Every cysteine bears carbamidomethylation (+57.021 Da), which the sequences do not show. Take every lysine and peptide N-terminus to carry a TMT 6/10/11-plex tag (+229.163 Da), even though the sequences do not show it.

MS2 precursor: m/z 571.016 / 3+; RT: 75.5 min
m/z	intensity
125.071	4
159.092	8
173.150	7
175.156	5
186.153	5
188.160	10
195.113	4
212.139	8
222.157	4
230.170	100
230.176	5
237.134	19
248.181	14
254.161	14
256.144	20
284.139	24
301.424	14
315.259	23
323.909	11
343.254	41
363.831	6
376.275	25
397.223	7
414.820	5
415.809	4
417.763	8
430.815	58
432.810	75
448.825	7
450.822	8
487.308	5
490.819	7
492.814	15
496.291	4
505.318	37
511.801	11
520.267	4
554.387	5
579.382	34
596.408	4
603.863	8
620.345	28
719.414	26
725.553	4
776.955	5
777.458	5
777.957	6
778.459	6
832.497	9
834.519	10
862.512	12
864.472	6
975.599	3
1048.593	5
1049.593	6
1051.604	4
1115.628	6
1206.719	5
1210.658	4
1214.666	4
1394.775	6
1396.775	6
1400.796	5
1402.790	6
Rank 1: LPRPWIVDEK (99%)
Backbone bonds with an ion: 7 of 9
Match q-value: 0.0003
Protein: E3 ubiquitin-protein ligase MIB1 (Mib1, Q80SY4)
Neutral mass: 1710.026 Da
Residues whose order the peaks leave open: P2-R3, P4-W5
Annotation:
125.071	4	unknown
159.092	8	imm W
173.150	7	unknown
175.156	5	unknown
186.153	5	unknown
188.160	10	unknown
195.113	4	unknown
212.139	8	unknown
222.157	4	unknown
230.170	100	intact tag
230.176	5	unknown
237.134	19	unknown
248.181	14	unknown
254.161	14	unknown
256.144	20	unknown
284.139	24	unknown
301.424	14	unknown
315.259	23	a1
323.909	11	unknown
343.254	41	b1
363.831	6	unknown
376.275	25	y1
397.223	7	int. PWI
414.820	5	unknown
415.809	4	unknown
417.763	8	unknown
430.815	58	unknown
432.810	75	unknown
448.825	7	unknown
450.822	8	unknown
487.308	5	y2-18
490.819	7	unknown
492.814	15	unknown
496.291	4	int. PWIV
505.318	37	y2
511.801	11	unknown
520.267	4	unknown
554.387	5	unknown
579.382	34	b3-17
596.408	4	b3
603.863	8	b8^2+
620.345	28	y3
719.414	26	y4
725.553	4	unknown
776.955	5	unknown
777.458	5	unknown
777.957	6	unknown
778.459	6	unknown
832.497	9	y5
834.519	10	unknown
862.512	12	b5-17
864.472	6	unknown
975.599	3	b6-17
1048.593	5	unknown
1049.593	6	unknown
1051.604	4	unknown
1115.628	6	y7
1206.719	5	b8
1210.658	4	unknown
1214.666	4	unknown
1394.775	6	unknown
1396.775	6	unknown
1400.796	5	unknown
1402.790	6	unknown

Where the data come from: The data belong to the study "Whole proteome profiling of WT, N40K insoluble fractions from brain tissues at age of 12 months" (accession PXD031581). The sample was obtained from Mus musculus. Sample conditions: run type: fraction series; material: hippocampus; time: 12 months of age; extract: RIPA-insoluble fraction (8 M urea, 2% SDS); tmt mix: wild type and N40K transgenic; fraction: 29. Protease for the digest: trypsin. Instrument: Q Exactive HF (fragmentation by HCD).